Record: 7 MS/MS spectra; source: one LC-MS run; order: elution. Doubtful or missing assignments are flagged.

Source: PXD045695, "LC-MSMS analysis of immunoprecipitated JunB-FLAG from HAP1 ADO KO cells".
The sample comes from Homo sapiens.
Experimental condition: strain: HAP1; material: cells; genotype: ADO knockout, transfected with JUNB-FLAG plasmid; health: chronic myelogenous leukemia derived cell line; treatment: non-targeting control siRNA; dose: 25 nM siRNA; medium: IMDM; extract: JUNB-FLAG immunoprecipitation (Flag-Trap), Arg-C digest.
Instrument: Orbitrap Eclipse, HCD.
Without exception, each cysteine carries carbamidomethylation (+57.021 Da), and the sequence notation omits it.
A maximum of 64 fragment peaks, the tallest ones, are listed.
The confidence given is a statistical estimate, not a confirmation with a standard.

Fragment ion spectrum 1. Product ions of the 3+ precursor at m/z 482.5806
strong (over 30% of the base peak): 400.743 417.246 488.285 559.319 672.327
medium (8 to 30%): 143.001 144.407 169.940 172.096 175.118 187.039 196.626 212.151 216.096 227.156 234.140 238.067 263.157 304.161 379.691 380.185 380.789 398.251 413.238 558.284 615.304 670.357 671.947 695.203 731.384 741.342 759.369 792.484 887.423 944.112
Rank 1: RQLCGGSQAAIER
Certainty: 0.99
Protein match: Ran-binding protein 9 (RANBP9, Q96S59); Protein positions: 607-619; Taxon: Homo sapiens
Peak assignments: [(175.118, "y1"), (304.161, "y2"), (417.246, "y3"), (488.285, "y4"), (559.319, "y5"), (398.251, "b3"), (558.284, "b4"), (615.304, "b5"), (672.327, "b6"), (759.369, "b7"), (380.185, "b7^2+"), (887.423, "b8"), (670.357, "y6-NH3"), (741.342, "b7-H2O"), (216.096, "internal SQ")]

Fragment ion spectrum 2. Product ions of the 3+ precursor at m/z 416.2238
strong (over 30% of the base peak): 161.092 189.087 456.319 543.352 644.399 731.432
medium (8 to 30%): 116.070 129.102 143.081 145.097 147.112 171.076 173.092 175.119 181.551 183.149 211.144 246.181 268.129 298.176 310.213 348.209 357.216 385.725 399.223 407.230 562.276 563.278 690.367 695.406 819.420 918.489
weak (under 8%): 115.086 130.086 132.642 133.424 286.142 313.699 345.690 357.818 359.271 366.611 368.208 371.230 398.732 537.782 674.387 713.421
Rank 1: TAGVVEKMQQR
Certainty: 0.90
Protein match: Surfeit locus protein 6 (SURF6, O75683); Protein positions: 311-321; Taxon: Homo sapiens
Peak assignments: [(175.119, "y1"), (562.276, "y4"), (690.367, "y5"), (345.690, "y5^2+"), (819.420, "y6"), (918.489, "y7"), (537.782, "y9^2+"), (173.092, "b2"), (145.097, "a2")]

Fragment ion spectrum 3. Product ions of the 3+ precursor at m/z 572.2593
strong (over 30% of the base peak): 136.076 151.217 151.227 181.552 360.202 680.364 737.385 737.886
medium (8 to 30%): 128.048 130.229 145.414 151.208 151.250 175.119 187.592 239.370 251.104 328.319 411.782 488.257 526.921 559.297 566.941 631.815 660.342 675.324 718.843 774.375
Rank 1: CKICESYNTAQAGGR
Certainty: 0.90
Protein match: RING finger and CHY zinc finger domain-containing protein 1 (RCHY1, Q96PM5); Protein positions: 240-254; Taxon: Homo sapiens
Peak assignments: [(175.119, "y1"), (360.202, "y4"), (488.257, "y5"), (559.297, "y6"), (660.342, "y7"), (774.375, "y8"), (136.076, "immonium Y")]

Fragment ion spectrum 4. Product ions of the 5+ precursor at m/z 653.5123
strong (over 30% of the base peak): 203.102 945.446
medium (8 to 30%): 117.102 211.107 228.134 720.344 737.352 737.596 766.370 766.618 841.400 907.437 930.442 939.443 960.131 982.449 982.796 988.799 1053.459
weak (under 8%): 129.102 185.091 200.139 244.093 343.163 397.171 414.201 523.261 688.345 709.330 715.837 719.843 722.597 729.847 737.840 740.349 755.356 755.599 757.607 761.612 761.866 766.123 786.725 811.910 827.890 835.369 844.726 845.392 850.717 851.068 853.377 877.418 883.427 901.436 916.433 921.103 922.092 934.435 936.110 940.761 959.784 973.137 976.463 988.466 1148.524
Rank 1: VQDAVQQHQQKMCWLKAEGPGRGDEPSPS
Certainty: 0.60
Peak assignments: [(203.102, "y2"), (228.134, "b2"), (343.163, "b3"), (414.201, "b4"), (959.784, "b25^3+"), (185.091, "y2-H2O"), (740.349, "y15-NH3^2+"), (211.107, "b2-NH3"), (397.171, "b4-NH3"), (200.139, "a2")]

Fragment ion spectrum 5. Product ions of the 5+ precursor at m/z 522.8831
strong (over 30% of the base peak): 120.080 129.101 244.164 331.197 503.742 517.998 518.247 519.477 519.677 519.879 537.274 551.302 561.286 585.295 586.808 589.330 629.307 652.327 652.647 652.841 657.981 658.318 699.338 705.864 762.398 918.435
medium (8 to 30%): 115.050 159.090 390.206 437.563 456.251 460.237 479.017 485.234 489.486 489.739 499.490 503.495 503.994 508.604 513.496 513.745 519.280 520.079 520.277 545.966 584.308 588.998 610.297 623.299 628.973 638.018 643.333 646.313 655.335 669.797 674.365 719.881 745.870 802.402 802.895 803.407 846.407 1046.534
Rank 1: ARVEENFLKLTHVQRQEAAQSR
Certainty: 0.99
Protein match: PAT complex subunit CCDC47 (CCDC47, Q96A33); Protein positions: 411-432; Taxon: Homo sapiens
Peak assignments: [(390.206, "y3"), (537.274, "y9^2+"), (586.808, "y10^2+"), (655.335, "y11^2+"), (705.864, "y12^2+"), (762.398, "y13^2+"), (508.604, "y13^3+"), (551.302, "y14^3+"), (588.998, "y15^3+"), (638.018, "y16^3+"), (456.251, "b4"), (585.295, "b5"), (699.338, "b6"), (846.407, "b7"), (719.881, "b12^2+"), (519.280, "parent-H2O^5+"), (519.477, "parent-NH3^5+"), (120.080, "immonium F"), (519.677, "parent-NH3^5+ isotope"), (519.879, "parent-NH3^5+ 2nd isotope"), (520.079, "parent-NH3^5+ 3rd isotope"), (589.330, "y15^3+ isotope")]

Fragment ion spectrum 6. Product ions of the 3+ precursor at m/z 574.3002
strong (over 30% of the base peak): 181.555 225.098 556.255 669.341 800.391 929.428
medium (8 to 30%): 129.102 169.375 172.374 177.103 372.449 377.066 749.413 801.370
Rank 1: SHVKVLQEMLSMYR
Certainty: 0.90
Protein match: ADP-ribosylation factor-binding protein GGA2 (GGA2, Q9UJY4); Protein positions: 240-253; Taxon: Homo sapiens
Peak assignments: [(556.255, "y4"), (669.341, "y5"), (800.391, "y6"), (929.428, "y7"), (225.098, "b2")]

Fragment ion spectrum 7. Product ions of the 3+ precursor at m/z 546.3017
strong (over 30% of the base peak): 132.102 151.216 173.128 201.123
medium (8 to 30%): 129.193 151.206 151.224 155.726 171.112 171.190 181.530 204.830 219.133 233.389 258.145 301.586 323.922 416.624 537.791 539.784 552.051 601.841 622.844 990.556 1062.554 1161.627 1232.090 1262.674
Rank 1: SLTQSYLRELAVGSL
Certainty: 0.90
Protein match: Nuclear pore complex protein Nup98-Nup96 (NUP98, P52948); Protein positions: 1803-1817; Taxon: Homo sapiens
Peak assignments: [(132.102, "y1"), (219.133, "y2"), (201.123, "b2"), (539.784, "b9^2+"), (1262.674, "b11"), (258.145, "y3-H2O"), (622.844, "b11-H2O^2+"), (173.128, "a2"), (171.112, "internal AV")]